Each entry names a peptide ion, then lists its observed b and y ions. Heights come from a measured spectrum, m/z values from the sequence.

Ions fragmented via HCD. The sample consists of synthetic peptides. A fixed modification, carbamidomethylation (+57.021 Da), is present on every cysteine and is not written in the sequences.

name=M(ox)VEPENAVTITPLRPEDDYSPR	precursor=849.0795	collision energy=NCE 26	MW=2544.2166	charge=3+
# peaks
* 175.119	1% (y1)
* 247.111	30% (b2)
* 272.172	1% (y2)
* 359.204	1% (y3)
* 376.154	40% (b3)
* 473.206	1% (b4)
* 522.267	8% (y4)
* 567.762	1% (y9^2)
* 602.249	1% (b5)
* 624.304	1% (y10^2)
* 637.294	4% (y5)
* 672.831	5% (y11^2)
* 716.292	1% (b6)
* 723.355	8% (y12^2)
* 752.321	1% (y6)
* 779.897	4% (y13^2)
* 787.329	1% (b7)
* 830.420	16% (y14^2)
* 879.955	11% (y15^2)
* 886.398	1% (b8)
* 915.473	6% (y16^2)
* 972.495	8% (y17^2)
* 978.416	1% (y8)
* 987.445	1% (b9)
* 1037.016	3% (y18^2)
* 1085.542	100% (y19^2)
* 1100.529	1% (b10)
* 1150.064	23% (y20^2)
* 1199.598	2% (y21^2)

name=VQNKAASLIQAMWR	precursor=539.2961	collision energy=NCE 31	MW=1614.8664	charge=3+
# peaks
* 175.119	13% (y1)
* 228.134	9% (b2)
* 342.177	1% (b3)
* 350.193	2% (b7^2)
* 361.198	12% (y2)
* 402.713	2% (y6^2)
* 492.239	25% (y3)
* 541.309	2% (b5)
* 563.276	65% (y4)
* 612.346	6% (b6)
* 691.334	100% (y5)
* 699.378	19% (b7)
* 804.419	22% (y6)
* 812.462	37% (b8)
* 917.503	2% (y7)
* 925.547	6% (b9)
* 1004.535	2% (y8)
* 1075.572	2% (y9)
* 1146.609	2% (y10)

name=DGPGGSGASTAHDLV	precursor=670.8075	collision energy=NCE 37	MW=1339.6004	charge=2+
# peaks
* 118.086	5% (y1)
* 173.056	9% (b2)
* 231.170	9% (y2)
* 270.108	19% (b3)
* 327.130	22% (b4)
* 346.197	1% (y3)
* 384.151	18% (b5)
* 471.183	7% (b6)
* 483.256	100% (y4)
* 498.212	12% (b12^2)
* 528.205	2% (b7)
* 554.293	23% (y5)
* 584.783	22% (y13^2)
* 599.242	3% (b8)
* 612.268	10% (b14^2)
* 613.294	4% (y14^2)
* 655.341	15% (y6)
* 742.373	24% (y7)
* 813.410	12% (y8)
* 870.432	28% (y9)
* 957.464	22% (y10)
* 1014.485	25% (y11)
* 1071.506	39% (y12)
* 1110.445	3% (b13)
* 1168.559	3% (y13)

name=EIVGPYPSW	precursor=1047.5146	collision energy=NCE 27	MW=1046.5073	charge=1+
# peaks
* 205.097	2% (y1)
* 243.134	3% (b2)
* 292.129	6% (y2)
* 342.202	2% (b3)
* 389.182	100% (y3)
* 399.224	3% (b4)
* 496.277	2% (b5)
* 552.245	9% (y4)
* 649.298	21% (y5)
* 659.340	16% (b6)
* 706.320	46% (y6)
* 756.393	2% (b7)
* 805.388	24% (y7)
* 843.425	4% (b8)
* 918.472	1% (y8)

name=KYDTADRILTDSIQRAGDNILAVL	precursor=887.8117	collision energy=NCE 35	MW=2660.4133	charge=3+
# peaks
* 132.102	10% (y1)
* 231.170	30% (y2)
* 292.166	4% (b2)
* 302.207	2% (y3)
* 407.193	4% (b3)
* 538.790	2% (b9^2)
* 579.277	2% (b5)
* 589.314	1% (b10^2)
* 646.828	8% (b11^2)
* 690.344	3% (b12^2)
* 694.304	4% (b6)
* 850.405	2% (b7)
* 888.966	5% (b15^2)
* 924.484	2% (b16^2)
* 952.995	1% (b17^2)
* 1010.508	42% (b18^2)
* 1067.530	100% (b19^2)
* 1076.573	2% (b9)
* 1124.072	63% (b20^2)
* 1128.121	2% (y21^2)
* 1180.614	32% (b21^2)
* 1185.635	4% (y22^2)
* 1216.132	46% (b22^2)
* 1267.167	2% (y23^2)
* 1292.648	10% (b11)